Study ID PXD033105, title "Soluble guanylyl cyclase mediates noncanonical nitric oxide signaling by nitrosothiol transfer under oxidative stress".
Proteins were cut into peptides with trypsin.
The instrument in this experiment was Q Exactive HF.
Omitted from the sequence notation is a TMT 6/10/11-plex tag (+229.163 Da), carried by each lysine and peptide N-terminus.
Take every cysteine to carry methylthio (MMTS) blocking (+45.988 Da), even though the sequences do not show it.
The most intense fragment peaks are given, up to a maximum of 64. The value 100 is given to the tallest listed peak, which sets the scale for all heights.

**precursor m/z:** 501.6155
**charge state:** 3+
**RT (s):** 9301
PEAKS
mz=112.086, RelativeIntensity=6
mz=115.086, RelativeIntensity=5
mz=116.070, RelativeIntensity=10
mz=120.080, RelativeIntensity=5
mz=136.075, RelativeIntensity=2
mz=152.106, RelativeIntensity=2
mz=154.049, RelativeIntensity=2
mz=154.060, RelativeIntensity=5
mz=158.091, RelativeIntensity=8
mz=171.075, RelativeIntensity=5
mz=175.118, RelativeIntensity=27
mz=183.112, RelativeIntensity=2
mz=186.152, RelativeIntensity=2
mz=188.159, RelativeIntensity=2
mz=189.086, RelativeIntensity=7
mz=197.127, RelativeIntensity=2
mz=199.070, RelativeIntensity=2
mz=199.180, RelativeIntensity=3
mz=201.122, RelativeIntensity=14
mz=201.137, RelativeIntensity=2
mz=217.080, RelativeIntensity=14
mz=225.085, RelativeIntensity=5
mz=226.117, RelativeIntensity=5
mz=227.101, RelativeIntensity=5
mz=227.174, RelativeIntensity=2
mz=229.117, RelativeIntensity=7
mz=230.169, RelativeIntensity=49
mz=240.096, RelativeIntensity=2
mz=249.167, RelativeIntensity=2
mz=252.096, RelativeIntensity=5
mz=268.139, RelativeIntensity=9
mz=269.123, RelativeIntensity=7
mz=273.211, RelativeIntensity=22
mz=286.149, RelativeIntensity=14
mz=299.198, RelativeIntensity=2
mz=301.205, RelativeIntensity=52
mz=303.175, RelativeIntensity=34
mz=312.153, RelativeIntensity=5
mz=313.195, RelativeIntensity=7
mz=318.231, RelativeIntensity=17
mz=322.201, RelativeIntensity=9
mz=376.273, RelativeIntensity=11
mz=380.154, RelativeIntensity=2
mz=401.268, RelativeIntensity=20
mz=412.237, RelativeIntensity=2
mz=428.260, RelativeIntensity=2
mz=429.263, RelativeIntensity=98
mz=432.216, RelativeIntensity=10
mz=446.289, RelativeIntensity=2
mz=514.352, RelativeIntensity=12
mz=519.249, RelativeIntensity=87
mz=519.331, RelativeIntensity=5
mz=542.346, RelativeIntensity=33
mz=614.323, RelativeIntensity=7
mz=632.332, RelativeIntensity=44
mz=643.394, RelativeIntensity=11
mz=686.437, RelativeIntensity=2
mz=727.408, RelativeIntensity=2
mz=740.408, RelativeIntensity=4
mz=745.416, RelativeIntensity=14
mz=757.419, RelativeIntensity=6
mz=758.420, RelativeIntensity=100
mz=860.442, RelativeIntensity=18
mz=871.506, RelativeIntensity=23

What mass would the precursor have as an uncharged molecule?
That works out to 1501.825 Da: (m/z − 1.00728) × 3.

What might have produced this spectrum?
* AQLTDLLSEQR, 99%

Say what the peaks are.
112.086 -> imm. R-NH3, 158.091 -> y1-NH3, 175.118 -> y1, 183.112 -> int. LS-H2O, 189.086 -> int. TD-CO, 199.070 -> int. TD-H2O, 199.180 -> int. LL-CO, 201.122 -> int. LS, 217.080 -> int. TD, 227.174 -> int. LL, 229.117 -> int. DL, 230.169 -> tag ion, 273.211 -> a1, 286.149 -> y2-NH3, 301.205 -> b1, 303.175 -> y2, 401.268 -> a2, 412.237 -> b2-NH3, 429.263 -> b2, 432.216 -> y3, 514.352 -> a3, 519.249 -> y4, 542.346 -> b3, 614.323 -> y5-H2O, 632.332 -> y5, 643.394 -> b4, 727.408 -> y6-H2O, 740.408 -> b5-H2O, 745.416 -> y6, 758.420 -> b5, 860.442 -> y7, 871.506 -> b6

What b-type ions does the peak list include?
b1, b2, b3, b4, b5 and b6.